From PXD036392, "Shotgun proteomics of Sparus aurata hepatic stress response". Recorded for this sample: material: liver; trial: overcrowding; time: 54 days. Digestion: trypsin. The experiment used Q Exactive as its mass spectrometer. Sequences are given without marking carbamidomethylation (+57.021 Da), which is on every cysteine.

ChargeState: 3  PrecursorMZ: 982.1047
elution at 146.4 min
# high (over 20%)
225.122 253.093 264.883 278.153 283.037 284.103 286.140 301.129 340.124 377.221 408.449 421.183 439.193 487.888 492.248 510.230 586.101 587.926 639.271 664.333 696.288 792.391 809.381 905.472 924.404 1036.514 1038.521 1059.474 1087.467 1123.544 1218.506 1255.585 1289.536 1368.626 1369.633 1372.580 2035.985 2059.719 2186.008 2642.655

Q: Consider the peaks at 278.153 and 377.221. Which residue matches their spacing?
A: Delta = 99.068; match: valine (V) (residue mass 99.068).

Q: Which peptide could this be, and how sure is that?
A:
  DHSVAEGLDYMATWNMSMLQTADVMK - 99%

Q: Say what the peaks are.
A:
253.093,b2
278.153,y2
286.140,int GLD
301.129,int WN
340.124,b3
377.221,y3
421.183,b4-18
439.193,b4
492.248,y4
510.230,b5
639.271,b6
664.333,y6
696.288,b7
792.391,y7
809.381,b8
905.472,y8
924.404,b9
1036.514,y9
1059.474,a10
1087.467,b10
1123.544,y10
1218.506,b11
1289.536,b12
1368.626,y12
1369.633,y12 isotope
1372.580,b13-18

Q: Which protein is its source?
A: Delta(3,5)-Delta(2,4)-dienoyl-CoA isomerase, mitochondrial (ECH1, A0A671US24), residues 261 to 286.

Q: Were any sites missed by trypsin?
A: It has none.